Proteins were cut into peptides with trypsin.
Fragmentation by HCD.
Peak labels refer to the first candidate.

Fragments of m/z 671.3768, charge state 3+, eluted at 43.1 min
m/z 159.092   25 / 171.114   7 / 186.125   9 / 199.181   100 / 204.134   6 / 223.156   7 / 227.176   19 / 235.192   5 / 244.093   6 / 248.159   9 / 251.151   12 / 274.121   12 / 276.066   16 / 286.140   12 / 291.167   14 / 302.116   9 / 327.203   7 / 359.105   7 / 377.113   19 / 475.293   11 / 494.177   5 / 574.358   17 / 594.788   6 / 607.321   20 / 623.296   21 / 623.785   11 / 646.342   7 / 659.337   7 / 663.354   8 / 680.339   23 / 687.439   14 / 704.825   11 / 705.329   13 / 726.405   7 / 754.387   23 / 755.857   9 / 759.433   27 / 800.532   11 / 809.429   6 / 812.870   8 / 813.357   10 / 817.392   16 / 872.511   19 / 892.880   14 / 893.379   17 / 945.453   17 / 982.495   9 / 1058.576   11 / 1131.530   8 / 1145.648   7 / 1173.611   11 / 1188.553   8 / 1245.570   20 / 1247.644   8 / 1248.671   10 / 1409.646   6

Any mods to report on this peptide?
No reportable modification.

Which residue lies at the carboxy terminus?
Lysine [K].

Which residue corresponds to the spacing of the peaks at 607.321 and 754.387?
Gap 147.066: phenylalanine (F), residue mass 147.068.

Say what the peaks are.
248.159 is y(2) +TK; 475.293 is y(4) +NI; 574.358 is y(5) +V; 687.439 is y(6) +L; 800.532 is y(7) +L; 1145.648 is y(10) +DTE; 251.151 is b(2) +HI; 607.321 is b(5) +IEN; 754.387 is b(6) +F; 982.495 is b(8) +LD; 223.156 is a(2)

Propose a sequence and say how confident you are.
  HIIENFLDTELLVNITK - 0.99
Further peaks fit a co-eluting peptide: IIC[+57.0215]DTYGGWGAHGGGAFSGK (3+, m/z 670.98): 204.134 is y(2); 227.176 is b(2); 291.167 is y(3); 680.339 is y(8); 817.392 is y(9); 945.453 is y(11); 1131.530 is y(12); 1188.553 is y(13)